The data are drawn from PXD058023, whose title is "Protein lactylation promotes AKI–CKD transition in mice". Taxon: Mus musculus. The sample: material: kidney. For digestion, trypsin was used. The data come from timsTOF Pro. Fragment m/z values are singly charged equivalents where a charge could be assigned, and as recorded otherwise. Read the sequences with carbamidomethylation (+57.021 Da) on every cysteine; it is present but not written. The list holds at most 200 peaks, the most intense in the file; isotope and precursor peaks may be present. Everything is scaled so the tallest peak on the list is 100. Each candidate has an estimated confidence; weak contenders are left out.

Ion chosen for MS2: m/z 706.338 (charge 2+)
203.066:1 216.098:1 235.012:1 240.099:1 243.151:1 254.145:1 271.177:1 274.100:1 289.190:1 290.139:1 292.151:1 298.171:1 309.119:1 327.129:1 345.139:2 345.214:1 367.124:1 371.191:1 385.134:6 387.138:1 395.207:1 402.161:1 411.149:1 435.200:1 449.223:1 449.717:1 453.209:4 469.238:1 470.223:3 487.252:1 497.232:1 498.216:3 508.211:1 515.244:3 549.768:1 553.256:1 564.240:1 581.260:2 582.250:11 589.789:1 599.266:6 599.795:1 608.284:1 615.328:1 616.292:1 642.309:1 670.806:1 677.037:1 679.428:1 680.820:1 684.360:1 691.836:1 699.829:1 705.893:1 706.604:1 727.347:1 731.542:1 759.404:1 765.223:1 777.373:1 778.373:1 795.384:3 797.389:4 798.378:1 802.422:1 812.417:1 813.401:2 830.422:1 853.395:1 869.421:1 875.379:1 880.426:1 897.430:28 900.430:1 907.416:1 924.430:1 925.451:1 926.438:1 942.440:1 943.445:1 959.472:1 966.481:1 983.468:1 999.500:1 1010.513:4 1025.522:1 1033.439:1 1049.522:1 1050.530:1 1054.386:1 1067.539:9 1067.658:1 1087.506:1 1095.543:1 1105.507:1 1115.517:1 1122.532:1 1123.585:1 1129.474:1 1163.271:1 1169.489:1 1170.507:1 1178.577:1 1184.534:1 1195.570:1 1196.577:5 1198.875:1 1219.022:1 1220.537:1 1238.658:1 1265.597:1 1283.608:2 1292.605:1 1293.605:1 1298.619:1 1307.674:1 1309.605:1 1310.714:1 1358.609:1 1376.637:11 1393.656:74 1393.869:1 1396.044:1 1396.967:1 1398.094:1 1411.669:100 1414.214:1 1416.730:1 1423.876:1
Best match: QSEGLTK[hydroxyisobutyryl]EYDR
Certainty: 0.90
Share of listed intensity explained: 61% | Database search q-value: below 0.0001 | Protein match: B-cell receptor-associated protein 31 (Bcap31, Q61335) | Protein positions: 214-224 | Organism: Mus musculus | Precursor neutral mass: 1410.661 Da | Residues the ladder does not order: D10-R11
Assigned peaks:
216.10: b2
327.13: b3-H2O
345.14: b3
385.13: b4-NH3
402.16: b4
435.20: y3-H2O
449.22: y6++
453.21: y3
487.25: a5
497.23: b5-H2O
498.22: b5-NH3
515.24: b5
553.26: b9-NH3++
564.24: y4-H2O
582.25: y4
589.79: y9-H2O++
599.27: b6-NH3
616.29: b6
642.31: y10++
778.37: y5-H2O
812.42: b7-H2O
813.40: b7-NH3
830.42: b7
897.43: y6
942.44: b8-NH3
959.47: b8
1010.51: y7
1049.52: y8-H2O
1050.53: y8-H2O M+1
1067.54: y8
1105.51: b9-NH3
1122.53: b9
1196.58: y9
1220.54: b10-NH3
1265.60: y10-H2O
1283.61: y10
1411.67: parent